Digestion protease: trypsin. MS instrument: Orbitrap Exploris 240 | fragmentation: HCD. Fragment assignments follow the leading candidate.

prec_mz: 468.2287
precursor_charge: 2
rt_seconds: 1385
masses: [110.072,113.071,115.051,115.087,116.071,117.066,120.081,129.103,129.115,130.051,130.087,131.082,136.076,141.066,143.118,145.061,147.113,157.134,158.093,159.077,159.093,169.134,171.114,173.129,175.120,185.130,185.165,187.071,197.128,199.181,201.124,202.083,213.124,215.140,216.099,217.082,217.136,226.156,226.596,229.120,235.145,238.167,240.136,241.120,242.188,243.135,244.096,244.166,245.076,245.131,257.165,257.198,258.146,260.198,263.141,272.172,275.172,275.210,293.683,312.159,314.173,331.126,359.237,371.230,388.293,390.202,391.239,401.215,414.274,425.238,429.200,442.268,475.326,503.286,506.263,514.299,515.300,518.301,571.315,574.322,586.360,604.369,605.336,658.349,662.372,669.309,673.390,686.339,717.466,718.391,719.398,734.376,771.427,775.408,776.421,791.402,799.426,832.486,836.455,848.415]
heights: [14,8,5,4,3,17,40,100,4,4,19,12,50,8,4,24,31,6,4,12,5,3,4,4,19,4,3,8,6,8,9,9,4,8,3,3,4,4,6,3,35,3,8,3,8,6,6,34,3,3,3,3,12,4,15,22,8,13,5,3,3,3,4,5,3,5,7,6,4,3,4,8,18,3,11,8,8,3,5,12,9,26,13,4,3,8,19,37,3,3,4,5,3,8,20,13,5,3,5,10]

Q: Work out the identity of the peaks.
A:
147.113  y1 +K
244.166  y2 +P
391.239  y3 +F
506.263  y4 +N(deam)
605.336  y5 +V
734.376  y6 +E
791.402  y7 +G
848.415  y8 +G
145.061  b2 +SG
202.083  b3 +G
331.126  b4 +E
129.103  y1-18
130.087  y1-17
226.156  y2-18
117.066  a2
244.096  int GGE
120.081  immonium F

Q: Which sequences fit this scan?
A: SGGEVN(deam)FPK
Conf.: secure, 99%

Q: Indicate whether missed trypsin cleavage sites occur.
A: Missed sites: 0.

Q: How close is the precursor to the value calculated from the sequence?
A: The theoretical value, m/z 468.2271, yields a relative error of +3.5 ppm.

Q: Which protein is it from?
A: At3g63160 (OEP6, Q9M1X3), residues 5 to 13.